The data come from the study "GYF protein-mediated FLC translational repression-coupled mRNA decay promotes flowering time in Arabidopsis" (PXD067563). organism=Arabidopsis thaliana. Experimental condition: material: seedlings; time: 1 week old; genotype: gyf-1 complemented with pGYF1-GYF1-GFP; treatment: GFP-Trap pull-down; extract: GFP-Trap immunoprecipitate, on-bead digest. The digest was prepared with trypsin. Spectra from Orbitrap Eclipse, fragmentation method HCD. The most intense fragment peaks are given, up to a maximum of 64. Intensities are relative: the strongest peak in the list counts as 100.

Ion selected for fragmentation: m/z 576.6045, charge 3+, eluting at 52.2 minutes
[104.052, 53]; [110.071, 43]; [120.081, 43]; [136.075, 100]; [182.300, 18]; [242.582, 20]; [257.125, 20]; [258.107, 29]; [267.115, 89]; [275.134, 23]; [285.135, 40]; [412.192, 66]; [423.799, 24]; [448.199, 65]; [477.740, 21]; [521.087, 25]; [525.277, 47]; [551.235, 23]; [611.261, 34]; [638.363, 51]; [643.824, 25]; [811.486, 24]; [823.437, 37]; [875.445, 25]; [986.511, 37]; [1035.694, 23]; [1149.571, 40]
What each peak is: immonium Y at 136.075, a2 at 267.115, y3 at 412.192, internal YFH at 448.199, immonium M at 104.052, y5 at 638.363, y4 at 525.277, immonium F at 120.081, immonium H at 110.071, internal FH at 285.135, y9 at 1149.571, y8 at 986.511, y7 at 823.437, internal YFHY at 611.261, y2-NH3 at 258.107, y10 2+ at 643.824, y2 at 275.134, y2-H2O at 257.125
Call: MYFHYYGQLLHQQ
P(correct): 0.99
Alternative assignments: none found
Modifications: none | Formula: C82H110N20O20S | Precursor mass error: -0.5 ppm | Bonds covered: 8 of 12 | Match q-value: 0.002 | Observed mass: 1726.792 Da | Peptide ends: one end was not made by the enzyme | Residues whose order the peaks leave open: M1-F3, G7-Q8